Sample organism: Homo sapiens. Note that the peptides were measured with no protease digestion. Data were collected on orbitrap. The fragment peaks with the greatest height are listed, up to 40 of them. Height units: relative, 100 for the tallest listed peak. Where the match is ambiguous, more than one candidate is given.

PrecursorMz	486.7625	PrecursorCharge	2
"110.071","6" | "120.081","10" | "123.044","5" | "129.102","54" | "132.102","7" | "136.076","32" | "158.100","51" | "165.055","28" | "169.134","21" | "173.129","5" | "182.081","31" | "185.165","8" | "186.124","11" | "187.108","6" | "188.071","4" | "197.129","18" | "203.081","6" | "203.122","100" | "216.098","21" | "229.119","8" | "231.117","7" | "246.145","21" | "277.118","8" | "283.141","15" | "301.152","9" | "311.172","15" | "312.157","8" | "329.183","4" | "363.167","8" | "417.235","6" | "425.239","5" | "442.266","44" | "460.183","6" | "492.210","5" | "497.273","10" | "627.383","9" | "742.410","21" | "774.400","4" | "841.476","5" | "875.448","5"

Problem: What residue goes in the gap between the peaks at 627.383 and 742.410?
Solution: A residue mass of 115.027, that of aspartate (D), matches the observed gap of 115.027.

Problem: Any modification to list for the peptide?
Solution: No reportable modification.

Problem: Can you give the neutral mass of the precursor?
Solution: 971.510 Da, found by subtracting 1.00728 from the m/z and multiplying the difference by 2.

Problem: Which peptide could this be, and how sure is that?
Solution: MVDGKPVNL [high, 99%]

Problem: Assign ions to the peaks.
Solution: 132.102 [y1], 203.122 [a2], 229.119 [y2-NH3], 231.117 [b2], 246.145 [y2], 301.152 [DGK internal], 311.172 [PVN internal], 425.239 [y4-NH3], 442.266 [y4], 627.383 [y6], 742.410 [y7], 841.476 [y8]